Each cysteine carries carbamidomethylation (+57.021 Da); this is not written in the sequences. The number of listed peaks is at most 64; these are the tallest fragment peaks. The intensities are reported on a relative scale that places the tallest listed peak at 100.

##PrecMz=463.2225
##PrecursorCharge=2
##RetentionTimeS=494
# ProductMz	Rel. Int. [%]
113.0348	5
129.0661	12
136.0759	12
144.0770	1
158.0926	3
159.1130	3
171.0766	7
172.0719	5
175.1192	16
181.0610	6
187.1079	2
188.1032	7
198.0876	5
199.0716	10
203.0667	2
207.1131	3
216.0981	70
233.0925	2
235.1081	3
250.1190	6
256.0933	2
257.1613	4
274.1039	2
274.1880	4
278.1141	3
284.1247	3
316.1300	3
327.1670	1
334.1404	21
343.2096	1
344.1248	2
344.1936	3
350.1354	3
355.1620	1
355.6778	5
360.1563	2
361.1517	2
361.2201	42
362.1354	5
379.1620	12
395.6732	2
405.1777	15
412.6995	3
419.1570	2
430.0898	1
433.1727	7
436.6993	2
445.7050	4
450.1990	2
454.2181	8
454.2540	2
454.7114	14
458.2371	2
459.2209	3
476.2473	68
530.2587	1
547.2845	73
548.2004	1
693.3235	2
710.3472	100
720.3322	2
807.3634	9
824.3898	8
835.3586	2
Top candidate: SQYADSVR 75%
Neutral mass: 924.430 Da
Annotated peaks: 136.0759 immonium Y | 158.0926 y1-NH3 | 159.1130 internal SV-CO | 175.1192 y1 | 187.1079 internal SV | 188.1032 a2 | 198.0876 b2-H2O | 199.0716 b2-NH3 | 203.0667 internal DS | 207.1131 internal YA-CO | 216.0981 b2 | 235.1081 internal YA | 256.0933 internal ADS-H2O | 257.1613 y2-NH3 | 274.1039 internal ADS | 274.1880 y2 | 343.2096 y3-H2O | 344.1936 y3-NH3 | 350.1354 internal YAD | 355.6778 y6^2+ | 361.1517 b3-H2O | 361.2201 y3 | 362.1354 b3-NH3 | 379.1620 b3 | 433.1727 b4-NH3 | 450.1990 b4 | 454.2181 precursor-H2O^2+ | 454.7114 precursor-NH3^2+ | 458.2371 y4-H2O | 459.2209 y4-NH3 | 476.2473 y4 | 530.2587 y5-NH3 | 547.2845 y5 | 548.2004 b5-NH3 | 693.3235 y6-NH3 | 710.3472 y6

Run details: Sampled organism(s): Homo sapiens. Enzymatic digestion was performed using trypsin. Acquisition: HCD on Orbitrap Fusion Lumos.